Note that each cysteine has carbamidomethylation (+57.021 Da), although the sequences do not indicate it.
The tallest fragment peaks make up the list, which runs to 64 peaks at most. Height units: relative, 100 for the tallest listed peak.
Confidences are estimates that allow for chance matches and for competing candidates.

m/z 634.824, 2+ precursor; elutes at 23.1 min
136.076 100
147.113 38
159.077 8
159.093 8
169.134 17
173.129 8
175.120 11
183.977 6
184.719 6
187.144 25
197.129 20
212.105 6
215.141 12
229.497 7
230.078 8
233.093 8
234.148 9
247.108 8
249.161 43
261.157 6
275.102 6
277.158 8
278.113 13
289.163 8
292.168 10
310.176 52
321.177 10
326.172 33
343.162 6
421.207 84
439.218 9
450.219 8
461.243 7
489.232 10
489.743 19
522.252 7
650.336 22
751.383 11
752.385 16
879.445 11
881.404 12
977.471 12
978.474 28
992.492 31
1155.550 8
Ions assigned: 147.113 is y(1)+; 234.148 is y(2)+; 321.177 is y(3)+; 450.219 is y(4)+; 650.336 is y(6)+; 992.492 is y(9)+; 1155.550 is y(10)+; 277.158 is b(2)+; 249.161 is a(2)+; 343.162 is int. NDI; 136.076 is immonium Y
Hits:
#1 IYNDISIESSK (99%)
Bond coverage: 7 of 10
Measured neutral mass: 1267.633 Da
Stretches of unproven order: N3-I5, S6-I7

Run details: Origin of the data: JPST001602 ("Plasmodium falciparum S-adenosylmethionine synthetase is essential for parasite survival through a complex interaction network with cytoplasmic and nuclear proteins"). Sample details: organism: Plasmodium falciparum; strain: NF54; extract: streptavidin pull-down of biotinylated proteins; method: nanoLC-MS/MS Orbitrap Exploris 480 DDA positive mode. Digestion protease: trypsin. Method used for fragmentation: HCD.